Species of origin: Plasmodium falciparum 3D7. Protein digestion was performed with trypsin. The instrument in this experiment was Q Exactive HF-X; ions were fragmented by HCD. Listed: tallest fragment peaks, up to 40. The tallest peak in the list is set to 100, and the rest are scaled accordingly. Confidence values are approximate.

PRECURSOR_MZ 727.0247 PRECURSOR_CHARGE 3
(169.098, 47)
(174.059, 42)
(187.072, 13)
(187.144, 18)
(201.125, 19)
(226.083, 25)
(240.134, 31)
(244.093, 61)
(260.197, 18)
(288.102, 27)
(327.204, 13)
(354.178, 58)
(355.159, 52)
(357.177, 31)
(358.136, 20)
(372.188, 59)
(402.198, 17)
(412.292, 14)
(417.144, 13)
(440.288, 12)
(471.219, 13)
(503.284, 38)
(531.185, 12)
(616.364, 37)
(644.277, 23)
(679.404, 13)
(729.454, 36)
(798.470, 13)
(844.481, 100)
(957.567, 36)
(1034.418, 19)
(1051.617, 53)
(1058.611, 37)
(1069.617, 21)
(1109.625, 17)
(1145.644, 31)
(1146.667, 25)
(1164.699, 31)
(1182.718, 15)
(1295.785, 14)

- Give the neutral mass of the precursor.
  2178.052 Da, calculated as (m/z − 1.00728) × 3.

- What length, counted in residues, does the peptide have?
  18 residues long.

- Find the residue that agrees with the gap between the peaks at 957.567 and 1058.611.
  The distance between the peaks is 101.044, which fits the residue mass of threonine (T), 101.048.

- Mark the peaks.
  260.197 is y2; 503.284 is y4; 616.364 is y5; 729.454 is y6; 844.481 is y7; 957.567 is y8; 1058.611 is y9; 1145.644 is y10; 174.059 is b1; 288.102 is b2; 417.144 is b3; 531.185 is b4; 644.277 is b5; 1034.418 is b8; 357.177 is ENL internal; 358.136 is NEN internal; 471.219 is NENL internal

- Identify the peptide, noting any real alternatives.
  - [Acetyl]-MNENLENFSTIDLLNELK (confidence 99%)

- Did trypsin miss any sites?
  None.

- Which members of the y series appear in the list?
  y2, y4, y5, y6, y7, y8, y9 and y10.

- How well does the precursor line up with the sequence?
  The deviation from the calculated m/z of 727.0244 is +0.4 ppm.

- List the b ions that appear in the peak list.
  b1, b2, b3, b4, b5 and b8.